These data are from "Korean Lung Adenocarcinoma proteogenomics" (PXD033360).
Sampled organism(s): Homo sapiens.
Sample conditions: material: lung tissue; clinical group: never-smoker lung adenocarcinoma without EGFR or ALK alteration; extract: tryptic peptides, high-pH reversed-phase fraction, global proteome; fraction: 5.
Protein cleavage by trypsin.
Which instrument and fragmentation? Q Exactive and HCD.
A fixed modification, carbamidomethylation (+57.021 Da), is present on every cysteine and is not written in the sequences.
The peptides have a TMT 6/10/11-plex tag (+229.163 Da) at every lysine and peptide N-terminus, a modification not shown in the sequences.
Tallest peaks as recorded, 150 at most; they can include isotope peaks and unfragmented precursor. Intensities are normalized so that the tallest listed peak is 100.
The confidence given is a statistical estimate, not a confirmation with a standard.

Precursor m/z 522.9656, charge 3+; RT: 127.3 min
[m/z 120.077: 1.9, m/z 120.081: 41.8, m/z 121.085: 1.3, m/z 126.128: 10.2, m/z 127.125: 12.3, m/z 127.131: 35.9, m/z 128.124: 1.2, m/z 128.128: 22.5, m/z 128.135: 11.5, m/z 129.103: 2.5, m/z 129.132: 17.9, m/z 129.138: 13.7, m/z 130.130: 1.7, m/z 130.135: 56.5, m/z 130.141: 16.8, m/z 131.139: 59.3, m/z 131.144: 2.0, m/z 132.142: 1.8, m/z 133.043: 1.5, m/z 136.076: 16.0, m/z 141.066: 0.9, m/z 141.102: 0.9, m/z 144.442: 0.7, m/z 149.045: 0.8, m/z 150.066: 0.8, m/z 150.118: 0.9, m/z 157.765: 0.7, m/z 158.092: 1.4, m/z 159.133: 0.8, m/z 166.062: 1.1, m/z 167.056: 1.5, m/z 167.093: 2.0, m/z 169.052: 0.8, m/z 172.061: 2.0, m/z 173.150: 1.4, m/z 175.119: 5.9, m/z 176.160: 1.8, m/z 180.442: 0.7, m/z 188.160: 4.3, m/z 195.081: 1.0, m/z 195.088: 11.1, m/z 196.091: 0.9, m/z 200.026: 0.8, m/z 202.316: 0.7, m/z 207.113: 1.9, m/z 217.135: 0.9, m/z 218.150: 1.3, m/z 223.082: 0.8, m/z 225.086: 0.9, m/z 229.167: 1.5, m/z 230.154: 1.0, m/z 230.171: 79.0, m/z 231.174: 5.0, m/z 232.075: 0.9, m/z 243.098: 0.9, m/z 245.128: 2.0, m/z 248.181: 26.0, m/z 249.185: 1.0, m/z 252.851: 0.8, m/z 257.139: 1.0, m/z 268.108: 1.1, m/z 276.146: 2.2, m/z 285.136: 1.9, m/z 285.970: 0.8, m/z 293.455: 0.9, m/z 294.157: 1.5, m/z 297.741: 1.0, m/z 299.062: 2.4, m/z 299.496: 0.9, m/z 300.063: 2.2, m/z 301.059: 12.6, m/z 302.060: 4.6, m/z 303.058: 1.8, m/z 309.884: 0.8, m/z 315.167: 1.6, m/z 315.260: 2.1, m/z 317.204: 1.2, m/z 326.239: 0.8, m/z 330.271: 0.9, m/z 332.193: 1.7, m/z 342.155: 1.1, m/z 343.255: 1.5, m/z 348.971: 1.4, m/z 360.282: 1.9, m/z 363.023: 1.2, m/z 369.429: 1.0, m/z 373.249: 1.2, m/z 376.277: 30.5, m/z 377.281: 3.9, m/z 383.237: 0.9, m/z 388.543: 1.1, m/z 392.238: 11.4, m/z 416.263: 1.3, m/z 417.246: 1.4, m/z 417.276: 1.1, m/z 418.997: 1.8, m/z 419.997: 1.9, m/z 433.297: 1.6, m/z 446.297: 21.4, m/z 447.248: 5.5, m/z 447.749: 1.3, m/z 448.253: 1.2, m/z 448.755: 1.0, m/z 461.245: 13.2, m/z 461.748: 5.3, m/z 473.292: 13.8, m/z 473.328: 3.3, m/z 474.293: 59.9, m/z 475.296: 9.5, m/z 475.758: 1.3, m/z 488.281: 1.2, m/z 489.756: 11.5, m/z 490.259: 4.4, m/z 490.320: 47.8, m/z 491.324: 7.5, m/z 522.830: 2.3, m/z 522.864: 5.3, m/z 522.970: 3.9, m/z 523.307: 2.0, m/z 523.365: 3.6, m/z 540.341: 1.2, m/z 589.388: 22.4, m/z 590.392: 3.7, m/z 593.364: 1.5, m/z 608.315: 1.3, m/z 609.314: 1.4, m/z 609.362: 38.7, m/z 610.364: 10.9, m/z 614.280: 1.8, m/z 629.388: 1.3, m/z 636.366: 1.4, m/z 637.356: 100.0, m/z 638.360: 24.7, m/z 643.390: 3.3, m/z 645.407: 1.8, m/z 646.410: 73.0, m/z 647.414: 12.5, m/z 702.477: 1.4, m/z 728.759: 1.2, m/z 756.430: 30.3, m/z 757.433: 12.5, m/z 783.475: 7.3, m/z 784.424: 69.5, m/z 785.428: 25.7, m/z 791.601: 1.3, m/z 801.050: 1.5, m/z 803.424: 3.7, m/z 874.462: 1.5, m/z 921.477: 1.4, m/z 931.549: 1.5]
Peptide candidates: {"PFYFHGVNK": "confident"}
Modifications: only the fixed ones
Matched intensity: 86%
Bond coverage: 7 of 8
Protein: Beta-glucuronidase (GUSB, P08236)
Species: Homo sapiens
Marked peaks: y1 376.277, y2 490.320, y3 589.388, y4 646.410, y5 783.475, y5++ 392.238, b2 474.293, b3 637.356, b4 784.424, b5 921.477, b5++ 461.245, b6++ 489.756, y2-NH3 473.292, y4-NH3 629.388, a2 446.297, a3 609.362, a4 756.430, parent+++ 522.970, int. HG-CO 167.093, int. HG 195.088, int. FH-CO 257.139, int. FH 285.136, int. HGV 294.157, int. FHG 342.155, imm F 120.081, imm Y 136.076, intact tag 230.171, reporter ion 126.128, reporter ion 127.125, reporter ion 127.131, reporter ion 128.124, reporter ion 128.128, reporter ion 128.135, reporter ion 129.132, reporter ion 129.138, reporter ion 130.130, reporter ion 130.135, reporter ion 130.141, reporter ion 131.139, reporter ion 131.144, imm F M+1 121.085, reporter ion M+1 132.142, int. HG M+1 196.091, intact tag M+1 231.174, y1 M+1 377.281, b5++ M+1 461.748, b2 M+1 475.296, b6++ M+1 490.259, y2 M+1 491.324, parent+++ M+1 523.307, y3 M+1 590.392, a3 M+1 610.364, b3 M+1 638.360, y4 M+1 647.414, a4 M+1 757.433, b4 M+1 785.428